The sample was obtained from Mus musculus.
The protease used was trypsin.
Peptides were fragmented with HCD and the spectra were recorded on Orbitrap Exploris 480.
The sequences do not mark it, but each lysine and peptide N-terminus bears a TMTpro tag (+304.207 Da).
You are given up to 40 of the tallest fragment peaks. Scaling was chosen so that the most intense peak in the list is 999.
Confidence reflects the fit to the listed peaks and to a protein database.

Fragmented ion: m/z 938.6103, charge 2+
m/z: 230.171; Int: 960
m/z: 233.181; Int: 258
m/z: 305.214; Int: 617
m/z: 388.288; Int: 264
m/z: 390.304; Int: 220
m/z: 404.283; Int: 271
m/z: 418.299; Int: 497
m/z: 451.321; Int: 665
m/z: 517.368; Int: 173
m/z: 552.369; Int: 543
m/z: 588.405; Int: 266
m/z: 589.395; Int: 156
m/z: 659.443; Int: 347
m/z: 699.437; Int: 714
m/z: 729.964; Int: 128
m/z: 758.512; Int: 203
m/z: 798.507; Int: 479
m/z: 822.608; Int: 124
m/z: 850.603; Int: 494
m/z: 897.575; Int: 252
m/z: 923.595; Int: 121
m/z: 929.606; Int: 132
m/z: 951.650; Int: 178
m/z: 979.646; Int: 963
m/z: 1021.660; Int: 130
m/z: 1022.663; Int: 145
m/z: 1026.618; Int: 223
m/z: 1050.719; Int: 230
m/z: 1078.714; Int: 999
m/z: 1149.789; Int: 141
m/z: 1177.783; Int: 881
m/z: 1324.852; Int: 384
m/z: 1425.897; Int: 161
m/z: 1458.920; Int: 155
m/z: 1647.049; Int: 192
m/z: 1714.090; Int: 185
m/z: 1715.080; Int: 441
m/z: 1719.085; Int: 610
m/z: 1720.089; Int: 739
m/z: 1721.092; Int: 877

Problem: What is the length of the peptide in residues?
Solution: 8 amino acid residues.

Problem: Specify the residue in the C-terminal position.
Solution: Lysine [K].

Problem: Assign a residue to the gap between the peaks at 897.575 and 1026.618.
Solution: Peak-to-peak difference 129.043; matches glutamate (E), residue mass 129.043.

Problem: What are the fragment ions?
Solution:
y1 +K	451.32
y2 +T	552.37
y3 +F	699.44
y4 +V	798.51
y5 +V	897.58
y6 +E	1026.62
y7 +K	1458.92
y7++	729.96
b1 +L	418.30
b2 +K	850.60
b3 +E	979.65
b4 +V	1078.71
b5 +V	1177.78
b5++	589.40
b6 +F	1324.85
b7 +T	1425.90
a1	390.30
a2	822.61
a3	951.65
a4	1050.72
a5	1149.79
prec-H2O++	929.61
whole tag	305.21

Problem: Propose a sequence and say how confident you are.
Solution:
1) LKEVVFTK	99%

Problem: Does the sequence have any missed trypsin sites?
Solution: Yes, 1; the enzyme did not cut after K2.

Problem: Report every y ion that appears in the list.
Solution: y1, y2, y3, y4, y5, y6 and y7.

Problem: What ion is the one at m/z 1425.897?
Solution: You are looking at b7 at m/z 1425.897, which corresponds to the first 7 residues (LKEVVFT), charge 1+.